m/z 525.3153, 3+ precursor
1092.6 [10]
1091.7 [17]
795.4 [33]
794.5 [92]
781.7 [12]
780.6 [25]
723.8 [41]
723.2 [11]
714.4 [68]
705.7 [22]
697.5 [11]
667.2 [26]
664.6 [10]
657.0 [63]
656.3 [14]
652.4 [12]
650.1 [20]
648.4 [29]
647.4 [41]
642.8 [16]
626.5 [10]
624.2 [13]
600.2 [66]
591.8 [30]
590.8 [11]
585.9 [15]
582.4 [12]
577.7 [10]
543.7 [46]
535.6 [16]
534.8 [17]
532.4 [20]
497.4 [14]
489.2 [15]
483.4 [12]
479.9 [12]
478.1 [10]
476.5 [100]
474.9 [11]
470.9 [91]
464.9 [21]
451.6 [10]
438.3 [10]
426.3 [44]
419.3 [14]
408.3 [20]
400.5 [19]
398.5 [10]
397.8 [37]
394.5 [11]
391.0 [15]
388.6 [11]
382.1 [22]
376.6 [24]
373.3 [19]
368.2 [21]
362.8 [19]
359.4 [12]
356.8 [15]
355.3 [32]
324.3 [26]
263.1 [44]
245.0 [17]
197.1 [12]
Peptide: KIIKPTVPAHLLDE (prob. 99%)
Error: +0.1 ppm
Intensity explained: 50%
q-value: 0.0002
From protein: S-adenosylmethionine synthase (sam1, O60198)
Residues the ladder does not order: P5-V7
Fragment ions:
mz,ion
476.5,b13+++
794.5,y7+
714.4,b13++
600.2,b11++
543.7,b10++
263.1,y2+
647.4,b12-H2O++
723.8,y13++
397.8,y7++
795.4,y7+ 13C
355.3,b3+
667.2,y12++
780.6,b7+
1091.7,y10+
245.0,y2-H2O+
489.2,y4+
391.0,b7++
781.7,b7+ 13C
483.4,b4+
474.9,b9++
697.5,y6+
626.5,y5+
1092.6,y10+ 13C
438.3,b12+++ or y8-H2O++

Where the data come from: The sample derives from Schizosaccharomyces pombe OY26. Recorded for this sample: strain: oy26; material: whole cell lysate; extract: in-gel digest with GluC. Digestion of the proteins employed Glu-C. Which instrument and fragmentation? LTQ Orbitrap Elite and CID. Fragment tolerance: 0.5 m/z.